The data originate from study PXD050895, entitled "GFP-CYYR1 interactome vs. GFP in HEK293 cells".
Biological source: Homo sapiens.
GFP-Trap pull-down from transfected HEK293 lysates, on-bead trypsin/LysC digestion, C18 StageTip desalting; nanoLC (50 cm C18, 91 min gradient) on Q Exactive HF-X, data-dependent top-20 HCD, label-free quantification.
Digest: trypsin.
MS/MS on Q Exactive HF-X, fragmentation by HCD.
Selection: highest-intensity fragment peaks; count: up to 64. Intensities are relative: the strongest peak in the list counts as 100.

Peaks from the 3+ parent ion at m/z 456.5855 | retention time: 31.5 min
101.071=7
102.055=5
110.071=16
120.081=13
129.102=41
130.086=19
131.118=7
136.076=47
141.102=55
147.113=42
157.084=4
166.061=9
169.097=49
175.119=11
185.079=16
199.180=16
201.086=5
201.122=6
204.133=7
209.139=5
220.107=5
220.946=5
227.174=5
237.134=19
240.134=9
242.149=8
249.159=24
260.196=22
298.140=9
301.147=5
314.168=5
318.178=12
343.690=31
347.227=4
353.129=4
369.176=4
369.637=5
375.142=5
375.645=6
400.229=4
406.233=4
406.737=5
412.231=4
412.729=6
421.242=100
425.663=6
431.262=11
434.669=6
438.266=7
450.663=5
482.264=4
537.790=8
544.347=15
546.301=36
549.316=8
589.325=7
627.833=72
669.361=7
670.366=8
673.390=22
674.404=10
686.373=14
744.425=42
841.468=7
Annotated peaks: y1 +K = 147.11; y2 +L = 260.20; y3 +S = 347.23; y6 +GGQ = 589.33; y10^2 = 546.30; y11^2 +Y = 627.83; y1-18 = 129.10; y1-17 = 130.09; y10-17^2 = 537.79; a2 = 249.16; immonium Q = 101.07; immonium F = 120.08; immonium Y = 136.08
Best hit: IYQRAFGGQSLK
Posterior probability: 0.99
PTMs: none
Formula: C62H98N18O17
Error: -0.8 ppm
Matched intensity: 35%
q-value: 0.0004
Source protein: Succinate dehydrogenase [ubiquinone] flavoprotein subunit, mitochondrial (SDHA, P31040)
Position in protein: 168-179
Neutral mass: 1366.735 Da
Residues whose order the peaks leave open: Q3-F6, G7-Q9